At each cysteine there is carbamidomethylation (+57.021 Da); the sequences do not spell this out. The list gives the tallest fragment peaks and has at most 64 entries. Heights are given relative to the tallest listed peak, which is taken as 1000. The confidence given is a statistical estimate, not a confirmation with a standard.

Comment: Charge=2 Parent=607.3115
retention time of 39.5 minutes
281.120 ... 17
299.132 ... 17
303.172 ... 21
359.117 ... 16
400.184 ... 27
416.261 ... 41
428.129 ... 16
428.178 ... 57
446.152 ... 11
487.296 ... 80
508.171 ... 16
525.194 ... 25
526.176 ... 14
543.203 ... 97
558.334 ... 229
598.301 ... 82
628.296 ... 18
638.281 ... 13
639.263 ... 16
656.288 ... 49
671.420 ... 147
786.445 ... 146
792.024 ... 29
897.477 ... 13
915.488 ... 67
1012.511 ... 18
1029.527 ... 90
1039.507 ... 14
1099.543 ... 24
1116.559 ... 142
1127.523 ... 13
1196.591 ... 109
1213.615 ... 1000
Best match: PSNEDIAALQR
Probability: 0.99
Modified residues: none
Monoisotopic mass: 1212.6099 Da
Mass error: -1.2 ppm
Bond coverage: 10 of 10
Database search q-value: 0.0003
Source protein: Aconitate hydratase (acnA, A0A0H3CE29)
Residues: 590-600
Protein's organism: Caulobacter vibrioides
Precursor neutral mass: 1212.608 Da
Peptide ends: one end was not made by the enzyme
Stretches of unproven order: none
Fragment annotation:
281.120 ... 17 b3-18
299.132 ... 17 b3
303.172 ... 21 y2
359.117 ... 16 internal NED
400.184 ... 27 a4
416.261 ... 41 y3
428.129 ... 16 n/a
428.178 ... 57 b4
446.152 ... 11 internal SNED
487.296 ... 80 y4
508.171 ... 16 n/a
525.194 ... 25 b5-18
526.176 ... 14 b5-17
543.203 ... 97 b5
558.334 ... 229 y5
598.301 ... 82 parent-18^2
628.296 ... 18 a6
638.281 ... 13 b6-18
639.263 ... 16 b6-17
656.288 ... 49 b6
671.420 ... 147 y6
786.445 ... 146 y7
792.024 ... 29 n/a
897.477 ... 13 y8-18
915.488 ... 67 y8
1012.511 ... 18 y9-17
1029.527 ... 90 y9
1039.507 ... 14 b10
1099.543 ... 24 y10-17
1116.559 ... 142 y10
1127.523 ... 13 n/a
1196.591 ... 109 n/a
1213.615 ... 1000 parent

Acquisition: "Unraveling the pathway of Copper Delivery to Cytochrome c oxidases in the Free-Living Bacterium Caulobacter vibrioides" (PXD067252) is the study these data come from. Source organism: Caulobacter vibrioides NA1000. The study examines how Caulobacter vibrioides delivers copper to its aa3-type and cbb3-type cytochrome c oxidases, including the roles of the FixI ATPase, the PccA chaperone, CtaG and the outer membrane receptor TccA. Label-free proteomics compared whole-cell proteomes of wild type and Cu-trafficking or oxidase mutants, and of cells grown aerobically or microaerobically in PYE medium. Experimental condition: strain: NA1000; material: whole cells. Proteolysis: trypsin. For these measurements the instrument was timsTOF Pro.